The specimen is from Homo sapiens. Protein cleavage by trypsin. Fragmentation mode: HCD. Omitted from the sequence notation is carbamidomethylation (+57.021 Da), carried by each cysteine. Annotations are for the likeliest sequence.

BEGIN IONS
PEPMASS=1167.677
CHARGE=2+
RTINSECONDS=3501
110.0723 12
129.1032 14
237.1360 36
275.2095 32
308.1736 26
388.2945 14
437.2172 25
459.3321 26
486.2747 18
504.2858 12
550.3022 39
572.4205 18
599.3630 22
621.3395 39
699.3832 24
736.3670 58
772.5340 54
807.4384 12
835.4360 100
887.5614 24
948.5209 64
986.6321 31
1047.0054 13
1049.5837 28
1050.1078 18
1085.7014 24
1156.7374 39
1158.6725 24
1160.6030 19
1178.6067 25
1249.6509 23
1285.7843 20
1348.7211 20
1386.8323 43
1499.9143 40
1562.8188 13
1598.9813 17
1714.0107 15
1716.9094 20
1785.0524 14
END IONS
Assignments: 275.2095 (y2) | 388.2945 (y3) | 459.3321 (y4) | 572.4205 (y5) | 772.5340 (y7) | 887.5614 (y8) | 986.6321 (y9) | 1085.7014 (y10) | 1156.7374 (y11) | 1285.7843 (y12) | 1386.8323 (y13) | 1499.9143 (y14) | 1598.9813 (y15) | 1714.0107 (y16) | 1785.0524 (y17) | 237.1360 (b2) | 308.1736 (b3) | 437.2172 (b4) | 550.3022 (b5) | 621.3395 (b6) | 736.3670 (b7) | 835.4360 (b8) | 948.5209 (b9) | 1178.6067 (b11) | 1249.6509 (b12) | 1348.7211 (b13) | 1562.8188 (b15) | 129.1032 (y1-H2O) | 1160.6030 (b11-H2O) | 807.4384 (a8) | 1158.6725 (precursor-H2O++) | 110.0723 (imm H)
Leading candidate: VHAELADVLTEAVVDSILAIKK 99%
Mods: none
Molecular formula: C105H180N26O33
Theoretical neutral mass: 2333.3206 Da
Matched intensity: 86%
Protein: T-complex protein 1 subunit zeta (CCT6A, P40227)
Protein positions: 160-181
Taxon: Homo sapiens
Measured neutral mass: 2333.339 Da
Residues whose order the peaks leave open: V1-H2, S16-I17